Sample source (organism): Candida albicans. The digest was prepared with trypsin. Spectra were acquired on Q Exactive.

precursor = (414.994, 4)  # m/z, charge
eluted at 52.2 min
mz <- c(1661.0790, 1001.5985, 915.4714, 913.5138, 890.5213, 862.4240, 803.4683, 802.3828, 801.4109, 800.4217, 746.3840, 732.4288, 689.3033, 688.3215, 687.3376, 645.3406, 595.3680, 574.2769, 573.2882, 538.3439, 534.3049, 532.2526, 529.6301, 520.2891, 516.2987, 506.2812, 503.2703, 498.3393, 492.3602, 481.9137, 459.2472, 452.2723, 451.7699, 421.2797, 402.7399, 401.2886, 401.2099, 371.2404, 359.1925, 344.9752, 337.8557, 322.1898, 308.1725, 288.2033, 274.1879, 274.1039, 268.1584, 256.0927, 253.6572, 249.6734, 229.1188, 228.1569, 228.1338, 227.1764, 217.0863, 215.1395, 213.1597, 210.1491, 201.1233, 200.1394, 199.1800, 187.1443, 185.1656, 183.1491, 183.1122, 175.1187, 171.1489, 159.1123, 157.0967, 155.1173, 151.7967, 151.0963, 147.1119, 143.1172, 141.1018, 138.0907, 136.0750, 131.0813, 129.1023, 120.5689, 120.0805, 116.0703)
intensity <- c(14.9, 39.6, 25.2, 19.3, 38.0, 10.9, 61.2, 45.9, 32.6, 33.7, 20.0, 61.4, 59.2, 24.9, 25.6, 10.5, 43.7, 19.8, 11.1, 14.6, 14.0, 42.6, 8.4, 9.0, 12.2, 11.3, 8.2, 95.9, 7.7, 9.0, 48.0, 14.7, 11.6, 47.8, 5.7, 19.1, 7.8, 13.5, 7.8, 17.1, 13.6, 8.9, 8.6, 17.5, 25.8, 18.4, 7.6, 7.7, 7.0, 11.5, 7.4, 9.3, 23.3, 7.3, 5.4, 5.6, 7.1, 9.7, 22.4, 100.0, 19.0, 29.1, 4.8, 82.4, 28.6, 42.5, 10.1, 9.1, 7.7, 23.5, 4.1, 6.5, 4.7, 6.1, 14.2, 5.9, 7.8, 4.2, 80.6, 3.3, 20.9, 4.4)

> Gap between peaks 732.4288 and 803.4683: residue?
gap=71.0395; residue=alanine (A); residue mass=71.0371

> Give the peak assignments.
[(175.1187, "y1 +R"), (288.2033, "y2 +L"), (401.2886, "y3 +I"), (538.3439, "y4 +H"), (595.3680, "y5 +G"), (732.4288, "y6 +H"), (803.4683, "y7 +A"), (451.7699, "y8^2+ +V"), (1001.5985, "y9 +V"), (157.0967, "b2 +GV"), (228.1338, "b3 +A"), (129.1023, "a2"), (200.1394, "a3"), (256.0927, "int ASD-H2O"), (274.1039, "int ASD"), (308.1725, "int VAH")]

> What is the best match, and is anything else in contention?
GVASDIIVVAHGHILR (confidence 0.99)

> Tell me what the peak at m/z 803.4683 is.
Peak at m/z 803.4683, assigned y7: the last 7 residues (AHGHILR), charge 1+.